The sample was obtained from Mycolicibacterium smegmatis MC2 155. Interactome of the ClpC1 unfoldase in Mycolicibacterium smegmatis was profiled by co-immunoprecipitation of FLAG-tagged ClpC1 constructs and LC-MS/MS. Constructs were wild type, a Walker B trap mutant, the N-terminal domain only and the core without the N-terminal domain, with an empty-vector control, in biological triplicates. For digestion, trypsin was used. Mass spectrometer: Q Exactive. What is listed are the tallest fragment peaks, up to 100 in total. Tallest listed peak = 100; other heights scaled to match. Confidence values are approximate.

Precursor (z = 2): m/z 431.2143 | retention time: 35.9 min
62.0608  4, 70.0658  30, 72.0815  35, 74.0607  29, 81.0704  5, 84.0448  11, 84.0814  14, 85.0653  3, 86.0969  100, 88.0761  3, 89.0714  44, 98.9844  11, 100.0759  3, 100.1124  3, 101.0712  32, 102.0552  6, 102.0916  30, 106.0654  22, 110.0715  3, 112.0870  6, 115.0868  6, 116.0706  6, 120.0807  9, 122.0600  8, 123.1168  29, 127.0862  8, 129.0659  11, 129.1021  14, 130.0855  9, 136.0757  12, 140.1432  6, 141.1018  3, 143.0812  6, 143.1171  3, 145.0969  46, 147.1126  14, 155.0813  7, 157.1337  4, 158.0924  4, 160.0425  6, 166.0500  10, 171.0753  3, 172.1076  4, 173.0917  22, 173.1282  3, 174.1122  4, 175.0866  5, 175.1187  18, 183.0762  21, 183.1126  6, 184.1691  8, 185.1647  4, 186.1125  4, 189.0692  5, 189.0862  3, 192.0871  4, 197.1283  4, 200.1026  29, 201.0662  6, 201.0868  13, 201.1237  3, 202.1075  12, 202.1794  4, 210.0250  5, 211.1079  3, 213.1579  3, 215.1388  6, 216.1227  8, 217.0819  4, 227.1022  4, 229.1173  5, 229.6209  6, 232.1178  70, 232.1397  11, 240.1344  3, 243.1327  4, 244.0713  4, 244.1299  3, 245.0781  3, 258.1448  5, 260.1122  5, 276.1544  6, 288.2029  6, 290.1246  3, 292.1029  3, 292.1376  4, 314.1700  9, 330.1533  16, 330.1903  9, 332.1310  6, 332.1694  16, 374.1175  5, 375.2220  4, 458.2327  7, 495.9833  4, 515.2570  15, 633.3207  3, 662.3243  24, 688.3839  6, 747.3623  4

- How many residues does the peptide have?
  The peptide has 8 residues.

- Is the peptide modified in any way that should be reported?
  No, nothing to report.

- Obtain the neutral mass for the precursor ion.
  Applying (m/z − 1.00728) × 2 yields 860.414 Da.

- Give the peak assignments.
  175.1187  y1
232.1397  y2
458.2327  y4
229.6209  y4^2+
515.2570  y5
662.3243  y6
200.1026  b2
158.0924  y1-NH3
183.0762  b2-NH3
172.1076  a2
70.0658  immonium P
84.0448  immonium E-H2O
101.0712  immonium Q
102.0552  immonium E
112.0870  immonium R-NH3
120.0807  immonium F

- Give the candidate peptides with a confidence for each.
  AQFGPEGR, probability 0.95

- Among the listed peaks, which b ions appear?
  b2.

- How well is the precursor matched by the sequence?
  The calculated value is m/z 431.2143, and the resulting error is 0.0 ppm.

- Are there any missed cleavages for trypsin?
  No missed sites.

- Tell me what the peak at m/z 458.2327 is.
  Assignment for m/z 458.2327: y4, i.e. the last 4 residues (PEGR), charge 1+.